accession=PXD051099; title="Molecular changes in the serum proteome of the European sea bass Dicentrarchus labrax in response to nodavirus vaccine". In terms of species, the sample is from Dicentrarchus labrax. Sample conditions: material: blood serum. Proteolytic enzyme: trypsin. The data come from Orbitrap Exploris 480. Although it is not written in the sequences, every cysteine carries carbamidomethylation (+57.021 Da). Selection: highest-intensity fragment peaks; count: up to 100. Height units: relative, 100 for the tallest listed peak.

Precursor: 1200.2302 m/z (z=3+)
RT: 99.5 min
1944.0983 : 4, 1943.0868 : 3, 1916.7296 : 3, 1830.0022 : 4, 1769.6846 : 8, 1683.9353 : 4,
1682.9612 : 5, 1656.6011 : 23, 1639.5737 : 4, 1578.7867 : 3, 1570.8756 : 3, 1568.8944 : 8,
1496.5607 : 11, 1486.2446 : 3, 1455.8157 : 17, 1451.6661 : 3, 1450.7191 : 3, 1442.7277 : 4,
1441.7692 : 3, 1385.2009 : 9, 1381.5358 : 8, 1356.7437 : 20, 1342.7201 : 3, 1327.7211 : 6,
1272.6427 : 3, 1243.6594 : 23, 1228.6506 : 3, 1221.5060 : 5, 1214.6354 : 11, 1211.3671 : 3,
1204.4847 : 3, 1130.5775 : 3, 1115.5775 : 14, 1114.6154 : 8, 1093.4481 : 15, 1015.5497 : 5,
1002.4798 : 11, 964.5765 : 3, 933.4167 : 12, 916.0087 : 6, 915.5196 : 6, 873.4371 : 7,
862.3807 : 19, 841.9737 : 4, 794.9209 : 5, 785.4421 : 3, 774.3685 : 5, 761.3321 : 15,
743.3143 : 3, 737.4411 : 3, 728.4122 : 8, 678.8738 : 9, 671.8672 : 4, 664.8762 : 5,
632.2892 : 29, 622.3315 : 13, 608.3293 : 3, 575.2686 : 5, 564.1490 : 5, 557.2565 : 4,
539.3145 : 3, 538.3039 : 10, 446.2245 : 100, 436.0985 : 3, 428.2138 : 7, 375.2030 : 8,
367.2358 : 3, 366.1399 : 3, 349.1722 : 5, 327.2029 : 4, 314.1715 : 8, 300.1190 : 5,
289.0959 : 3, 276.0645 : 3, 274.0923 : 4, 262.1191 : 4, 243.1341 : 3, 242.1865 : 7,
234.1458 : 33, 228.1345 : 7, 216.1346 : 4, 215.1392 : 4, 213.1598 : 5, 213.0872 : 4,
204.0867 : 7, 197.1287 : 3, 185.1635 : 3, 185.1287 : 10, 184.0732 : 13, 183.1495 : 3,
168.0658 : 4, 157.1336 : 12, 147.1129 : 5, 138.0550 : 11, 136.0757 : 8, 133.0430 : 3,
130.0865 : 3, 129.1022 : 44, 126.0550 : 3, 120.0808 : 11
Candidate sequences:
* IKPLGFTEEVEIVLNFICDCQCATEGEPDSK 0.99
Modified residues: only the fixed ones
Formula: C155H244N38O54S3
Mass error: +0.3 ppm
Share of listed intensity explained: 69%
Backbone bonds with an ion: 23 of 30
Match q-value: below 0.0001
Protein's organism: Dicentrarchus labrax
Stretches of unproven order: I1-K2, P3-E9
Peak annotations: y1+ = 147.1129 | y2+ = 234.1458 | y3+ = 349.1722 | y4+ = 446.2245 | y5+ = 575.2686 | y6+ = 632.2892 | y7+ = 761.3321 | y8+ = 862.3807 | y9+ = 933.4167 | y10+ = 1093.4481 | y11+ = 1221.5060 | y12+ = 1381.5358 | y13+ = 1496.5607 | y14+ = 1656.6011 | y15+ = 1769.6846 | b2+ = 242.1865 | b9+ = 1015.5497 | b10+ = 1114.6154 | b11+ = 1243.6594 | b11++ = 622.3315 | b12+ = 1356.7437 | b12++ = 678.8738 | b13+ = 1455.8157 | b13++ = 728.4122 | b14+ = 1568.8944 | b15++ = 841.9737 | b16+ = 1830.0022 | b17+ = 1943.0868 | y1-H2O+ = 129.1022 | y1-NH3+ = 130.0865 | y2-H2O+ = 216.1346 | y4-H2O+ = 428.2138 | y5-H2O+ = 557.2565 | y7-H2O+ = 743.3143 | y11-NH3+ = 1204.4847 | y14-NH3+ = 1639.5737 | int IV-CO = 185.1635 | int PD = 213.0872 | int IV = 213.1598 | int EI-CO = 215.1392 | int LN = 228.1345 | int EI = 243.1341 | int NF = 262.1191 | int CD = 276.0645 | int CQ = 289.0959 | int PDS = 300.1190 | int VLN = 327.2029 | int LNF = 375.2030 | int CDC = 436.0985 | immonium F = 120.0808 | immonium C(cam) = 133.0430 | b17+ M+1 = 1944.0983